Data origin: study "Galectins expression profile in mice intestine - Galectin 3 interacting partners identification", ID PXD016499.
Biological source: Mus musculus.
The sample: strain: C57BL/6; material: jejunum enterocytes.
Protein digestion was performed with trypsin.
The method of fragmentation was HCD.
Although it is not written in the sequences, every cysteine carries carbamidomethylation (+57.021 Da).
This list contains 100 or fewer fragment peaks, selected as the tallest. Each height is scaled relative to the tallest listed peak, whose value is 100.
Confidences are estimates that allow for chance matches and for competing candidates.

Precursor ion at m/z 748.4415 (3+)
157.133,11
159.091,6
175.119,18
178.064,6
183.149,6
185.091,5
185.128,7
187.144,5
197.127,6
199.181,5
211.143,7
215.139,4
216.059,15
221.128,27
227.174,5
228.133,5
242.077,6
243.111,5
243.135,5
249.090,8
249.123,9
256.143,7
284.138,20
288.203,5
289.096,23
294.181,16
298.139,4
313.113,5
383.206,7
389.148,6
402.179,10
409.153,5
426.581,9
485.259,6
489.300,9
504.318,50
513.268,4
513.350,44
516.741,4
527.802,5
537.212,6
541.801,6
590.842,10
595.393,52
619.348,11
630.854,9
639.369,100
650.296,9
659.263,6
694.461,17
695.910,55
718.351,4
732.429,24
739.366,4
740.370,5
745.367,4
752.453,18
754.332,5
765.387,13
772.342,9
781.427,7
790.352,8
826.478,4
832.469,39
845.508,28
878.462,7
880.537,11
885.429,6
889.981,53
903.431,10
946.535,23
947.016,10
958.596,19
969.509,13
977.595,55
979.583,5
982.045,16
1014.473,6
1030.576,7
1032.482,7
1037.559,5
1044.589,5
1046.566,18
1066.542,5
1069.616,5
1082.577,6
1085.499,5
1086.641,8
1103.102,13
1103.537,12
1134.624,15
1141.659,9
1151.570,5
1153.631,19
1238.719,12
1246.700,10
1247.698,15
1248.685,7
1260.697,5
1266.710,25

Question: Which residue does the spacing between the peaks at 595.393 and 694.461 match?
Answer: A difference of 99.068 is observed; it matches valine (V), residue mass 99.068.

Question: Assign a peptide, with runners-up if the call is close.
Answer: AIGSQIRDQLALPWVPPLLR (confidence 0.99)

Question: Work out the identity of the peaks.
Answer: y8 (977.595), y5 (595.393), b12 (1266.710), b11 (1153.631), y1 (175.119), y6 (694.461), b9 (969.509), a12 (1238.719), y7 (880.537), a2 (157.133), y8 2+ (489.300), y19 2+ (1086.641), internal-PWV (383.206), b2 (185.128), b9 2+ (485.259), b10 2+ (541.801), imm(W) (159.091), y2 (288.203)
Likely also present: TFCQLILDPIFK/2 at m/z 747.90, with b2 (249.123), y2 (294.181), b3 (409.153), y4 (504.318), b4 (537.212), y5 (619.348), b5 (650.296), y6 (732.429), y7 (845.508), y8 (958.596)